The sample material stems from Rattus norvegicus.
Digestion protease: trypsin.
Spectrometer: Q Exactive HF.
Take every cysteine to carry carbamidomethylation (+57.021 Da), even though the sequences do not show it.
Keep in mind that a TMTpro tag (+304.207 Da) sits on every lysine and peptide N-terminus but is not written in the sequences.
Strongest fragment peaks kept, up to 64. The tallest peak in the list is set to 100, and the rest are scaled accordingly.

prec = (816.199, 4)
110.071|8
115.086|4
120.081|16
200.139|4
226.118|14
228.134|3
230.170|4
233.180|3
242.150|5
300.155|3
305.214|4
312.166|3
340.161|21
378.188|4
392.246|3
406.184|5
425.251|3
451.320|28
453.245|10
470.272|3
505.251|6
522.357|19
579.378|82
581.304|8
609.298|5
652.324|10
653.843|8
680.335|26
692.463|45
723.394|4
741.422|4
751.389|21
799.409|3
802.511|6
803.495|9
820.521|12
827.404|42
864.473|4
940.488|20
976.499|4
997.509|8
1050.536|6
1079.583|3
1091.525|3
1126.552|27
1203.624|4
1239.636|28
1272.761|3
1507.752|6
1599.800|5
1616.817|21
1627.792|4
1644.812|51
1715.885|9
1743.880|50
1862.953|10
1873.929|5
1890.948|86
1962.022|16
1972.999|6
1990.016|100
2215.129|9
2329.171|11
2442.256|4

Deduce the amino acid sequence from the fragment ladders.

The precursor's neutral mass is 3260.767 Da, given m/z 816.199 and charge 4+.

y series | from C-terminus | start H2O + H+ (19.018):
y1 451.320: +432.302 = K(+304.21)
y2 522.357: +71.037 = A
y3 579.378: +57.021 = G
y4 692.463: +113.085 = L/I
y5 820.521: +128.058 = Q
y ion 1272.761: +452.240 = residues not identified by this step
Going from the last y ion to the whole peptide (MH+): 1989.01 = residues not identified by this step

From the N-terminus, the b series, with one proton (1.007) as its origin:
b1 392.246: +391.239 = S with the terminal +304.21
b3 609.298: +217.052 = a gap (could be C(+57.02) + G, in either order)
b4 680.335: +71.037 = A
b5 827.404: +147.069 = F
b6 940.488: +113.084 = L/I
b7 997.509: +57.021 = G
b8 1126.552: +129.043 = E
b9 1239.636: +113.084 = L/I
b ion 1507.752: +268.116 = a gap (could be H + M, in either order)
b ion 1644.812: +137.060 = H
b ion 1743.880: +99.068 = V
b ion 1890.948: +147.068 = F
b ion 1990.016: +99.068 = V
b ion 2215.129: +225.113 = a gap (could be P + Q, in either order)
b ion 2329.171: +114.042 = N
b ion 2442.256: +113.085 = L/I

What the steps support is S<217.052>AFLGEL<268.116>HVFV<225.113>NLQLGAK; they leave the rest open. Read L as L or I.

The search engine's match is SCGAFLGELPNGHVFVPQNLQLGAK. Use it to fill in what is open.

217.052 Da is C[Carbamidomethyl]G, whose residues add up to 217.052.
268.116 Da is PNG, whose residues add up to 268.117.
225.113 Da is PQ, whose residues add up to 225.111.
The whole peptide comes to 3260.763 Da, against 3260.767 measured.

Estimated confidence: confident
Matched peaks: 110.071 immonium H, 120.081 immonium F, 200.139 internal NL-28, 226.118 internal PQ, 228.134 internal NL, 242.150 internal LQ, 300.155 internal LGE, 305.214 cleaved tag, 340.161 internal PQN, 392.246 b_1, 406.184 internal PNGH, 451.320 y_1, 453.245 internal PQNL, 505.251 internal PNGHV, 522.357 y_2, 579.378 y_3, 581.304 a_3, 609.298 b_3, 652.324 internal PNGHVF, 680.335 b_4, 692.463 y_4, 799.409 a_5, 803.495 y_5-17, 820.521 y_5, 827.404 b_5, 940.488 b_6, 997.509 b_7, 1126.552 b_8, 1239.636 b_9, 1272.761 y_9, 1507.752 b_12, 1616.817 a_13, 1627.792 b_13-17, 1644.812 b_13, 1715.885 a_14, 1743.880 b_14, 1862.953 a_15, 1873.929 b_15-17, 1890.948 b_15, 1962.022 a_16, 1972.999 b_16-17, 1990.016 b_16, 2215.129 b_18, 2329.171 b_19, 2442.256 b_20